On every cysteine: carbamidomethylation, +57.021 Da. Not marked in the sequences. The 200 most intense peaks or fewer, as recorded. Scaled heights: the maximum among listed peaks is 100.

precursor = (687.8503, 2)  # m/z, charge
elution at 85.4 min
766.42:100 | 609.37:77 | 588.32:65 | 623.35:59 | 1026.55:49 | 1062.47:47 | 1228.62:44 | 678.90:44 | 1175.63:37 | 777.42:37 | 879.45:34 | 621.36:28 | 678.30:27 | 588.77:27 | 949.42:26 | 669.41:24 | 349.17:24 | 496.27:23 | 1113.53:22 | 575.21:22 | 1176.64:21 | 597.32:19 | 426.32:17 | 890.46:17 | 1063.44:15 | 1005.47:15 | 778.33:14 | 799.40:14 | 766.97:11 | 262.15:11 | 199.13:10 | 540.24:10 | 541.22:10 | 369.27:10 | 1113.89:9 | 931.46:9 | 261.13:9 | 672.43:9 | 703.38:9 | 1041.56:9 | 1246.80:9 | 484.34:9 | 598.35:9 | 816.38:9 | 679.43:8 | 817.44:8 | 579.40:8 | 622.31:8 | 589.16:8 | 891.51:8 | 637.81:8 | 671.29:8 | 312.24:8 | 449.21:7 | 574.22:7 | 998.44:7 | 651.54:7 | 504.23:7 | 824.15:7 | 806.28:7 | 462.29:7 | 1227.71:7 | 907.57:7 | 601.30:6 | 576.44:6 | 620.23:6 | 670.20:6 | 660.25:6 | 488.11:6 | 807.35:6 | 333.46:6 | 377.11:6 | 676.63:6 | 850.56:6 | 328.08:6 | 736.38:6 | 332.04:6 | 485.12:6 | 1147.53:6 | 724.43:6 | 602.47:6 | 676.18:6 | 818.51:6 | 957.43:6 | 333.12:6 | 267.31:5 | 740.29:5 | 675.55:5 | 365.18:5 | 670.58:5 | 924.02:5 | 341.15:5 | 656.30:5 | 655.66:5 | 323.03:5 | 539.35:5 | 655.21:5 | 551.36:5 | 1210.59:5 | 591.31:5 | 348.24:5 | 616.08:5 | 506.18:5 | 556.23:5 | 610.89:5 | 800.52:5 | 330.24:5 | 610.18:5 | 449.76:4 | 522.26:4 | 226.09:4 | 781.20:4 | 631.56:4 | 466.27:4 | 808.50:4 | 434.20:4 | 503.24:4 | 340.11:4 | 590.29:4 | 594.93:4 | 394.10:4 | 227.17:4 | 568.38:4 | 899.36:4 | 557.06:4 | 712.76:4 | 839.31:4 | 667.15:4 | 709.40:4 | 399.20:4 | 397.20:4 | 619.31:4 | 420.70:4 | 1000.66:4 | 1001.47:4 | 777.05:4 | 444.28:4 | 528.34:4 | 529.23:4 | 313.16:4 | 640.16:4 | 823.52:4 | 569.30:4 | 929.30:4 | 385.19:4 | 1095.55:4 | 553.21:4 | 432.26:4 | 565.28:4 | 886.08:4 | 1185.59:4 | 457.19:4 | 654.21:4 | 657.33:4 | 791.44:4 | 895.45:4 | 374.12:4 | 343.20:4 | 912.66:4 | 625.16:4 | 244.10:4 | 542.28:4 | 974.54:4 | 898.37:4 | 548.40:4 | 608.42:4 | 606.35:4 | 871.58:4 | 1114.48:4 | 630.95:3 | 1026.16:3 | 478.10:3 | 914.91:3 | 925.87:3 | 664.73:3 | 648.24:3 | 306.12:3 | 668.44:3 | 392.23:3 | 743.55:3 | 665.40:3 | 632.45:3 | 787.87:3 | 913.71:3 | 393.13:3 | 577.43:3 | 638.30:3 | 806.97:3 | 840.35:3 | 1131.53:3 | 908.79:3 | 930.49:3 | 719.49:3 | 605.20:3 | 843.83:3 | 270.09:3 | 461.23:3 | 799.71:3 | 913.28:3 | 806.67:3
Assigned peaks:
* 262.15 = y2
* 270.09 = b3
* 349.17 = y3
* 426.32 = b4
* 496.27 = y4
* 609.37 = y5
* 610.18 = y5 13C
* 678.90 = parent-18^2
* 766.42 = b7
* 879.45 = b8
* 931.46 = y8-18
* 949.42 = y8
* 1026.55 = b9
* 1095.55 = b10-18
* 1113.53 = b10
* 1210.59 = b11-18
* 1228.62 = b11
Hits:
* (+27.99)-ALGRPQDLFSDK - medium, 80%

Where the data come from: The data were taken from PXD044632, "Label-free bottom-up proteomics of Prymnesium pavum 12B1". Taxonomy: Prymnesium parvum. Lyophilized cells lysed in urea/SDS buffer, sonicated, reduced (DTT), alkylated (IAA), trypsin digested; nanoLC C18 (150 mm) 183-min gradient, Orbitrap Fusion positive mode, data-dependent HCD with ion-trap MS2. The sample: strain: 12B1; material: lyophilized cell pellet; extract: tryptic peptides (urea/SDS lysate). Peptides were produced with trypsin as the protease. Fragmentation: CID; instrument: Orbitrap Fusion. Fragments were measured at unit resolution, so match them within 0.5 m/z.